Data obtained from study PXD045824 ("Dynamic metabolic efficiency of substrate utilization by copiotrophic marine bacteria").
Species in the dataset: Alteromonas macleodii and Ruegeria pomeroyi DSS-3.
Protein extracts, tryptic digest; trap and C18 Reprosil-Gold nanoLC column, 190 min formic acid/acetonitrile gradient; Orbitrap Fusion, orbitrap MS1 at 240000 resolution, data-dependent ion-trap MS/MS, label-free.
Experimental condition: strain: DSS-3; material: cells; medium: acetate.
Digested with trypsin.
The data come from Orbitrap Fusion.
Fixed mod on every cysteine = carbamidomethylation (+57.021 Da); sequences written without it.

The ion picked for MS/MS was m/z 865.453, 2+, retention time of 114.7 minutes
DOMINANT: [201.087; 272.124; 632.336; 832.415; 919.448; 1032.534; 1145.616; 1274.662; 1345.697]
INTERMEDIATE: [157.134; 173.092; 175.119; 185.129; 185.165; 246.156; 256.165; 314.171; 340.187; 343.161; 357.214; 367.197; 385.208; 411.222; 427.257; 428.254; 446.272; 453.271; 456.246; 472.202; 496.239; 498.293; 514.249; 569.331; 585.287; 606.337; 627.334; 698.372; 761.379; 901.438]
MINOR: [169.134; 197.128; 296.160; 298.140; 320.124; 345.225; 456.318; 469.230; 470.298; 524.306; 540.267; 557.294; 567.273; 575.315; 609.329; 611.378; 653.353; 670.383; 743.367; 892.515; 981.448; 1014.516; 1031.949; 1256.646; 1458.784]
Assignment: AEALAELLSAEGETVAR
Conf.: 99%
Molecular formula: C73H124N20O28 | Theoretical neutral mass: 1728.8894 Da | Backbone bonds with an ion: 15 of 16 | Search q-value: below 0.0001 | Source protein: Phosphoribosylformylglycinamidine cyclo-ligase (purM, Q5LRF9) | Observed mass: 1728.891 Da
Peak identities: 175.12 y1 | 246.16 y2 | 345.23 y3 | 446.27 y4 | 575.32 y5 | 632.34 y6 | 761.38 y7 | 832.42 y8 | 919.45 y9 | 1032.53 y10 | 1145.62 y11 | 1274.66 y12 | 1345.70 y13 | 1458.78 y14 | 201.09 b2 | 272.12 b3 | 385.21 b4 | 456.25 b5 | 585.29 b6 | 698.37 b7 | 743.37 y7-H2O | 901.44 y9-H2O | 1014.52 y10-H2O | 1256.65 y12-H2O | 367.20 b4-H2O | 567.27 b6-H2O | 173.09 a2 | 357.21 a4 | 557.29 a6 | 157.13 internal AL-CO | 185.13 internal AL | 256.17 internal ALA | 296.16 internal EAL-H2O | 314.17 internal EAL | 427.26 internal LAEL